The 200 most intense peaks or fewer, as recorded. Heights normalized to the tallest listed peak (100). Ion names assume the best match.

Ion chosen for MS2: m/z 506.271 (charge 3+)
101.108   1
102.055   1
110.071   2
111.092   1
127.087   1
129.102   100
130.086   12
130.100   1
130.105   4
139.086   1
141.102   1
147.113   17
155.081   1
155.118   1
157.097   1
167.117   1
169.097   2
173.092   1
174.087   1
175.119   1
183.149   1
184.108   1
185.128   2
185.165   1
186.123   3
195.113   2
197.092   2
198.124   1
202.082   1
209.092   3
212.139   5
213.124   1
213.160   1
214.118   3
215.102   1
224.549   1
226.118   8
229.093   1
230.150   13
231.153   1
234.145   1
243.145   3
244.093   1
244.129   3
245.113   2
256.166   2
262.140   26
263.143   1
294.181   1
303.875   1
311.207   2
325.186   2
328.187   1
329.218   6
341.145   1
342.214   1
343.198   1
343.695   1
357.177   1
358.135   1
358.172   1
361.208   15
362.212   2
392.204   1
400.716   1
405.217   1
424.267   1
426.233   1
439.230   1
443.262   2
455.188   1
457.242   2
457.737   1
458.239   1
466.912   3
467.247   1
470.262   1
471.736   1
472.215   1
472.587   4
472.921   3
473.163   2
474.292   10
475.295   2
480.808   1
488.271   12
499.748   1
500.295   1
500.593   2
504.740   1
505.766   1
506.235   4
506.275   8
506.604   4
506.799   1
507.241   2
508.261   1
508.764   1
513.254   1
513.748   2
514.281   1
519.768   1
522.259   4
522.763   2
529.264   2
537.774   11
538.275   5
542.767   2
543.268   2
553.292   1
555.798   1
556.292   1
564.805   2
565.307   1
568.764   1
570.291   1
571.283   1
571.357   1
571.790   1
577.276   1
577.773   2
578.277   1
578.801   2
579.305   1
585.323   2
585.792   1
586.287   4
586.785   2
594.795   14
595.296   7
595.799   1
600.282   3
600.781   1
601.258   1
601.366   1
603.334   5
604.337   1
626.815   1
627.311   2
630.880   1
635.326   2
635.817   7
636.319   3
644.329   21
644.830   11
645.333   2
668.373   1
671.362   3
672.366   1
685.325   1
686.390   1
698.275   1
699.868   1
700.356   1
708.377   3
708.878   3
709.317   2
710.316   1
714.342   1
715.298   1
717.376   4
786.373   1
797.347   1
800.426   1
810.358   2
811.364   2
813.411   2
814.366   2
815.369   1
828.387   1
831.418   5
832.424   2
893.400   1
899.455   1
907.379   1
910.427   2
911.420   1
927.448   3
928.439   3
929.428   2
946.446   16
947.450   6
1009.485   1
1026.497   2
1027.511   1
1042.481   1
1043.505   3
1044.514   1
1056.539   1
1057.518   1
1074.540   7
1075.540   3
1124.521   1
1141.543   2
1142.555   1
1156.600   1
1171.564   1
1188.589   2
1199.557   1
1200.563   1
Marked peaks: 101.108 (immonium K), 102.055 (immonium E), 129.102 (y1-H2O), 130.086 (y1-NH3), 130.105 (y1-H2O isotope), 147.113 (y1), 185.165 (int. IV-CO), 186.123 (int. VN-CO), 212.139 (b2-H2O), 213.124 (b2-NH3), 213.160 (int. IV), 214.118 (int. VN), 215.102 (int. VD), 229.093 (int. NN), 230.150 (b2), 231.153 (b2 isotope), 243.145 (int. NK), 244.093 (int. NE), 244.129 (y2-H2O), 245.113 (y2-NH3), 262.140 (y2), 263.143 (y2 isotope), 311.207 (b3-H2O), 328.187 (int. IVD), 329.218 (b3), 342.214 (int. KVN), 343.198 (y3-H2O), 343.695 (b6²⁺), 357.177 (int. NEI), 358.135 (int. NNE), 358.172 (int. NKD), 361.208 (y3), 362.212 (y3 isotope), 392.204 (b7-NH3²⁺), 400.716 (b7²⁺), 426.233 (b4-NH3), 443.262 (b4), 457.242 (int. VNKD), 457.737 (b8²⁺), 458.239 (b8²⁺ isotope), 472.215 (int. NKDN), 472.587 (y12³⁺), 472.921 (y12³⁺ isotope), 473.163 (int. DNNE), 474.292 (y4), 475.295 (y4 isotope), 500.593 (precursor-NH3³⁺), 513.254 (b9-H2O²⁺), 513.748 (b9-NH3²⁺), 522.259 (b9²⁺), 522.763 (b9²⁺ isotope), 529.264 (y9-NH3²⁺), 537.774 (y9²⁺), 538.275 (y9²⁺ isotope), 570.291 (b10-NH3²⁺), 571.357 (b5), 578.801 (b10²⁺), 579.305 (b10²⁺ isotope), 585.323 (y5-H2O), 585.792 (y10-H2O²⁺), 586.287 (y10-NH3²⁺), 586.785 (y10-NH3²⁺ isotope), 594.795 (y10²⁺), 595.296 (y10²⁺ isotope), 595.799 (y10²⁺ 2nd isotope), 603.334 (y5), 604.337 (y5 isotope), 635.326 (y11-H2O²⁺), 635.817 (y11-NH3²⁺), 636.319 (y11-NH3²⁺ isotope), 644.329 (y11²⁺), 644.830 (y11²⁺ isotope), 645.333 (y11²⁺ 2nd isotope), 668.373 (b6-H2O), 699.868 (y12-NH3²⁺), 700.356 (y6-NH3), 708.377 (y12²⁺), 708.878 (y12²⁺ isotope), 717.376 (y6), 800.426 (b7), 813.411 (y7-H2O), 831.418 (y7), 832.424 (y7 isotope), 928.439 (y8-H2O), 929.428 (y8-NH3), 946.446 (y8), 947.450 (y8 isotope), 1043.505 (b9), 1044.514 (b9 isotope), 1056.539 (y9-H2O), 1057.518 (y9-NH3), 1074.540 (y9), 1075.540 (y9 isotope), 1156.600 (b10), 1171.564 (y10-NH3), 1188.589 (y10)
Candidate: TKVNKDNNEIVDK (confident)
Modified residues: none
Formula: C63H109N19O24
Calculated mass: 1515.7893 Da
Source protein: Active breakpoint cluster region-related protein (ABR, Q12979)
Position in protein: 577-589
Stretches of unproven order: none

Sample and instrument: The sample is from Homo sapiens. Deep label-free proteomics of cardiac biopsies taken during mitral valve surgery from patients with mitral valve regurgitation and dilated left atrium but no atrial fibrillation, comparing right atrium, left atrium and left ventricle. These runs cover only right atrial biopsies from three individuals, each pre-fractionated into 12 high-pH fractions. Conditions of this sample: material: right atrium biopsy; clinical group: mitral valve regurgitation; fraction: 6. Peptides were generated by digestion with trypsin. Which instrument and fragmentation? Q Exactive and HCD.